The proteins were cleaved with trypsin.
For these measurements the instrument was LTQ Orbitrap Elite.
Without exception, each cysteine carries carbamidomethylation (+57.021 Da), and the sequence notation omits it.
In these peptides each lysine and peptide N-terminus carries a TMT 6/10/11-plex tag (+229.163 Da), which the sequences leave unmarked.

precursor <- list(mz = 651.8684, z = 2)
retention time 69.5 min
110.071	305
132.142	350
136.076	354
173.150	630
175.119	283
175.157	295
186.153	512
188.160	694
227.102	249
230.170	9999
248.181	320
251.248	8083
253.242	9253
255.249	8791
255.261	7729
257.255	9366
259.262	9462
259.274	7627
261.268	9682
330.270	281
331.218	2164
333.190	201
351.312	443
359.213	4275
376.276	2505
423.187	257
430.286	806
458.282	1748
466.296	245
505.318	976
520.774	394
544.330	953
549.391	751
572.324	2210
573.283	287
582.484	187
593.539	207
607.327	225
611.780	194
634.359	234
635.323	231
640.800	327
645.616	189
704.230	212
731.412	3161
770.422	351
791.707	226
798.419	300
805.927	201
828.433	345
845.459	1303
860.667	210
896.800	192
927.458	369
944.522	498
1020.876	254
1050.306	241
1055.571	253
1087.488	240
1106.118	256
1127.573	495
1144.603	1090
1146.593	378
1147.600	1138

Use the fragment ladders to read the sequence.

A precursor at m/z 651.8684 with charge 2+ means a neutral mass of 1301.722 Da.

y series, C-terminal residue first, counted from water plus a proton (19.018):
y1 376.276: +357.258 = K(+229.16)
y2 505.318: +129.042 = E
y3 634.359: +129.041 = E
y4 731.412: +97.053 = P
y5 845.459: +114.047 = N
y6 944.522: +99.063 = V
MH+ exceeds the last y ion by 358.21, corresponding to E with the terminal +229.16

The b-ion series, read from the N-terminus, with a start of 1.007 (one proton):
b1 359.213: +358.206 = E with the terminal +229.16
b2 458.282: +99.069 = V
b3 572.324: +114.042 = N
b5 798.419: +226.095 = maybe E + P; order not shown
b6 927.458: +129.039 = E
From the last b ion up to MH+ less water: 357.26 = K(+229.16)

The peptide comes out as EVNPEEK, calculated mass 1301.723 Da.

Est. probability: 0.99
Peak labels: 230.170 tag ion; 359.213 b1; 731.412 y4; 376.276 y1; 572.324 b3; 331.218 a1; 458.282 b2; 845.459 y5; 505.318 y2; 544.330 a3; 430.286 a2; 944.522 y6; 927.458 b6; 770.422 a5; 828.433 y5-NH3; 798.419 b5; 634.359 y3